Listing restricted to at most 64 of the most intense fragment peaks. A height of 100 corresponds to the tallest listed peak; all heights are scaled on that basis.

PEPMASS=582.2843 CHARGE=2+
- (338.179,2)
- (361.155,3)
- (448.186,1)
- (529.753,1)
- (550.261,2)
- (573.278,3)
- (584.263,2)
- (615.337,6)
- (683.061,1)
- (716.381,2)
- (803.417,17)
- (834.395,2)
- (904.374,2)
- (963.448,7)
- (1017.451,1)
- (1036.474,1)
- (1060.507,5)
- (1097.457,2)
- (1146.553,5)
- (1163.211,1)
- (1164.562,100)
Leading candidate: K(+72.02)C(+57.02)STPEEIK [moderate, 75%]
Explained peaks:
- 803.417: y(7)
- 963.448: y(8)
- 615.337: y(5)
- 361.155: b(2)
- 573.278: parent-H2O^2+
- 904.374: b(7)
- 716.381: y(6)
- 1017.451: b(8)
- 448.186: b(3)

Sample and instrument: Sample from Mus musculus. Conditions of this sample: material: kidney. The sample was digested using trypsin. Mass spectrometer: timsTOF Pro. These are deconvoluted peaks, so an ion of higher charge, the precursor included, can appear at its 1+ m/z.